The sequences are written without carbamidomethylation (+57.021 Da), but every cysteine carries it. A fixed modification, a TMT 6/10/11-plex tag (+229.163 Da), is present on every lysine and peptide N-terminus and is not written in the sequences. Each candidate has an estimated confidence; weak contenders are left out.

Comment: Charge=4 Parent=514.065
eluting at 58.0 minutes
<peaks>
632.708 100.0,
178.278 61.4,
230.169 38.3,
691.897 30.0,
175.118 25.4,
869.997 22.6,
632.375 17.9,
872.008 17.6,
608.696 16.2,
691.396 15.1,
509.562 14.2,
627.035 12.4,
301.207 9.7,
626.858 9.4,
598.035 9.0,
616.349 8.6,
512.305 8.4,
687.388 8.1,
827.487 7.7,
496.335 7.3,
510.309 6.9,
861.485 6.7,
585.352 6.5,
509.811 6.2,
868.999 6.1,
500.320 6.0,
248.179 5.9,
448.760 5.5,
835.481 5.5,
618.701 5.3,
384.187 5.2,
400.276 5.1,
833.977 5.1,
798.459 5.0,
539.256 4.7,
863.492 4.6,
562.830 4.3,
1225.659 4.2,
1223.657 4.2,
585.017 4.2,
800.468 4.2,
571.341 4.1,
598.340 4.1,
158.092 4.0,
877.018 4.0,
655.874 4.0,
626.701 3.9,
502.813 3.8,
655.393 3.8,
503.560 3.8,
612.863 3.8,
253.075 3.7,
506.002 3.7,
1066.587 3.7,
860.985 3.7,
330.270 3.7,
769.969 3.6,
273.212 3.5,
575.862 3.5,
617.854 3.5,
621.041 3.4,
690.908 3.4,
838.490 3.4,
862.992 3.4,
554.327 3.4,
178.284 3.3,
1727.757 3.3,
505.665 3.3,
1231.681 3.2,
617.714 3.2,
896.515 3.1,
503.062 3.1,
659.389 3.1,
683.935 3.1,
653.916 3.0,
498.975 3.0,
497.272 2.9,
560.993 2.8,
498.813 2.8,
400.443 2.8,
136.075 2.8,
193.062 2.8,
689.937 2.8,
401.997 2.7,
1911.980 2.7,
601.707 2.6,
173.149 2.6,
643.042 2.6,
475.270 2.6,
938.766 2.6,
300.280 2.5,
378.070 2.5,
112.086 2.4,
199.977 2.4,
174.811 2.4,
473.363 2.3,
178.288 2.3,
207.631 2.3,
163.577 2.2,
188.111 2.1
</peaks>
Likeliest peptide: AVDTALKKYNSR [99%]
Modifications: only the fixed ones; Chemical formula: C83[13C]12H160N21[15N]3O25; Calculated monoisotopic mass: 2052.2300 Da; Cleavages seen: 10 of 11; Observed mass: 2052.231 Da
Matched peaks: imm. R-NH3 (112.086) | imm. Y (136.075) | y1-NH3 (158.092) | y1 (175.118) | whole tag (230.169) | a1 (273.212) | b1 (301.207) | b2 (400.276) | y5^2+ (448.760) | b8^3+ (505.665) | b8^3+ isotope (506.002) | p-H2O^4+ (509.562) | p-NH3^4+ (509.811) | y4 (539.256) | y11^3+ (585.017) | y11^3+ isotope (585.352) | b10^3+ (598.035) | b4-H2O (598.340) | b4 (616.349) | a5 (659.389) | y7^2+ (683.935) | b5 (687.388) | y9^2+ (769.969) | b6 (800.468) | y10^2+ (827.487) | y11^2+ (877.018) | y5 (896.515)

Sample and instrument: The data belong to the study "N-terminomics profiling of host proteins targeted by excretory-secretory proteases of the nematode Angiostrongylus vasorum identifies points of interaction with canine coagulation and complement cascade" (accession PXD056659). Species in the dataset: Canis lupus familiaris and Angiostrongylus vasorum. Sample details: material: serum; health: healthy; tmt channels: Angiostrongylus vasorum ESP-treated and PBS control, 5 dogs each; extract: post-polymer N-terminal peptides (TAILS). The proteins had been digested by trypsin. Peptides were fragmented with HCD and the spectra were recorded on Orbitrap Fusion Lumos.